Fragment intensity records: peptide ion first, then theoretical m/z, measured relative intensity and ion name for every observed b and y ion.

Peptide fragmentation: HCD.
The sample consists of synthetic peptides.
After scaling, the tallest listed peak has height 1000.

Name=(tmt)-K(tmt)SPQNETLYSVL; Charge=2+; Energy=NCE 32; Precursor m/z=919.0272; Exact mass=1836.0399
m/z, RelativeIntensity, annotation
231.170, 50, y_2
481.266, 10, y_4
571.832, 320, b_6^2
587.428, 80, b_1
622.356, 950, b_7^2
674.460, 60, b_2
678.898, 1000, b_8^2
760.430, 510, b_9^2
803.946, 370, b_10^2
853.480, 40, b_11^2
899.571, 20, b_4
1013.614, 20, b_5
1142.657, 30, b_6
1243.705, 30, b_7
1356.789, 30, b_8
1519.852, 10, b_9
$$$$

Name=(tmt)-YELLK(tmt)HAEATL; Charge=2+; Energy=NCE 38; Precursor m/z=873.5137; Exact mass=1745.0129
m/z, RelativeIntensity, annotation
233.150, 50, y_2
393.234, 360, b_1
522.276, 740, b_2
553.355, 570, b_5^2
621.884, 900, b_6^2
635.360, 520, b_3
641.325, 180, y_6
657.403, 610, b_7^2
677.401, 30, y_10^2
721.924, 1000, b_8^2
748.444, 460, b_4
757.443, 430, b_9^2
807.966, 130, b_10^2
998.583, 150, y_7
1105.702, 90, b_5
1111.667, 100, y_8
1224.751, 60, y_9
1353.794, 50, y_10
$$$$

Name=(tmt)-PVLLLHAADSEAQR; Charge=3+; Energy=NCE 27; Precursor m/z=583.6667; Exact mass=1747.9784
m/z, RelativeIntensity, annotation
175.119, 80, y_1
303.178, 10, y_2
374.215, 90, y_3
426.291, 30, b_2
451.805, 1000, b_6^2
487.323, 720, b_7^2
492.728, 760, y_9^2
503.257, 30, y_4
522.842, 250, b_8^2
539.375, 150, b_3
549.270, 90, y_10^2
580.355, 290, b_9^2
590.289, 220, y_5
605.812, 20, y_11^2
623.871, 40, b_10^2
652.460, 340, b_4
688.393, 60, b_11^2
705.316, 180, y_6
723.911, 30, b_12^2
765.544, 540, b_5
776.353, 420, y_7
787.941, 20, b_13^2
847.390, 490, y_8
984.449, 80, y_9
$$$$

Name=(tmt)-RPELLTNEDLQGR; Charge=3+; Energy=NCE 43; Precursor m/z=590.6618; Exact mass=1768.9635
m/z, RelativeIntensity, annotation
175.119, 470, y_1
193.639, 90, b_1^2
232.140, 200, y_2
306.687, 990, b_3^2
360.199, 180, y_3
363.229, 270, b_4^2
386.271, 180, b_1
419.771, 230, b_5^2
470.295, 140, b_6^2
473.283, 1000, y_4
527.316, 230, b_7^2
588.310, 350, y_5
591.838, 210, b_8^2
612.367, 230, b_3
649.351, 820, b_9^2
717.353, 220, y_6
725.451, 130, b_4
831.396, 330, y_7
838.535, 120, b_5
932.443, 330, y_8
1045.527, 80, y_9
1158.611, 60, y_10
1297.695, 100, b_9
1384.707, 90, y_12
$$$$

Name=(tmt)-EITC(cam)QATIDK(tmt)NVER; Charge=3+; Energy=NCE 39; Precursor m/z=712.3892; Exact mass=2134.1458
m/z, RelativeIntensity, annotation
175.119, 630, y_1
304.162, 80, y_2
359.213, 460, b_1
403.230, 50, y_3
437.769, 1000, y_5^2
472.297, 360, b_2
495.283, 50, y_6^2
517.273, 100, y_4
551.825, 40, y_7^2
573.345, 290, b_3
602.348, 80, y_8^2
637.867, 120, y_9^2
701.896, 30, y_10^2
733.375, 180, b_4
781.912, 130, y_11^2
809.947, 40, b_10^2
832.435, 210, y_12^2
861.434, 180, b_5
866.969, 140, b_11^2
874.531, 130, y_5
888.977, 210, y_13^2
916.503, 70, b_12^2
932.471, 110, b_6
981.024, 280, b_13^2
1033.519, 90, b_7
1102.642, 60, y_7
1146.603, 40, b_8
1203.689, 80, y_8
1261.630, 150, b_9
1274.727, 50, y_9
$$$$

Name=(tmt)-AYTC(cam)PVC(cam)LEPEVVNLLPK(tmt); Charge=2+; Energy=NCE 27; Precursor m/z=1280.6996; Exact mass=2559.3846
m/z, RelativeIntensity, annotation
301.207, 50, b_1
376.276, 30, y_1
464.271, 40, b_2
473.328, 1000, y_2
565.318, 60, b_3
586.413, 160, y_3
699.497, 40, y_4
725.349, 200, b_4
813.540, 90, y_5
912.608, 50, y_6
921.470, 80, b_6
1011.676, 20, y_7
1081.501, 40, b_7
1130.600, 10, y_17^2
1194.585, 70, b_8
1237.772, 170, y_9
1323.627, 250, b_9
1366.814, 50, y_10
1479.898, 20, y_11
1549.723, 20, b_11
1639.929, 20, y_12
1648.791, 20, b_12
1747.860, 10, b_13
1836.050, 20, y_14
$$$$